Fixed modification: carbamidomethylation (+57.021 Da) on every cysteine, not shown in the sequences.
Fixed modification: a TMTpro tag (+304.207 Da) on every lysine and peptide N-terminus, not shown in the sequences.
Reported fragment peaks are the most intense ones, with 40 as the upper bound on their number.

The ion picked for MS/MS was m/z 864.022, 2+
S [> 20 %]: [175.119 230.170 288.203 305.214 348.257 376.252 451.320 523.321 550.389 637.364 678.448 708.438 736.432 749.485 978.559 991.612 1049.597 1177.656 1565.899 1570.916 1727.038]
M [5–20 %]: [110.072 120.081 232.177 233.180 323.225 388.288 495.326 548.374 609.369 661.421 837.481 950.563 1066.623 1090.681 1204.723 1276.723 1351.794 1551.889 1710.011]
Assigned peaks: 120.081 imm F, 305.214 tag ion, 348.257 a1, 376.252 b1, 451.320 y1, 495.326 a2, 523.321 b2, 550.389 y2, 609.369 a3, 637.364 b3, 661.421 y3-17, 678.448 y3, 708.438 a4, 736.432 b4, 749.485 y4, 950.563 a6, 978.559 b6, 991.612 y6, 1049.597 b7, 1090.681 y7, 1177.656 b8, 1204.723 y8, 1276.723 b9, 1351.794 y9, 1727.038 parent
Rank 1: AFNVELAQVK (confident)
Mods: only the fixed ones; Formula: C67[13C]14H133N15[15N]4O21; Calculated mass: 1726.0275 Da; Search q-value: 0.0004; Protein match: NADH dehydrogenase (ubiquinone) complex I, assembly factor 6 (NDUFAF6, Q330K2); Protein's organism: Homo sapiens

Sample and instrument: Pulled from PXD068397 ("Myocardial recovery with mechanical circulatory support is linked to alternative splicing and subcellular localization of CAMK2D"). The sample was taken from Homo sapiens. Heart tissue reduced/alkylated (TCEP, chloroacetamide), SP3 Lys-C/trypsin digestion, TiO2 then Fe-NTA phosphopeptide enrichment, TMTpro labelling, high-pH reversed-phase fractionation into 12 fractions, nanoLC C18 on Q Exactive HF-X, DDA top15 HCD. The proteins underwent trypsin digestion. MS/MS acquired on Q Exactive HF-X. Note that fragments of known charge are reported as if singly charged.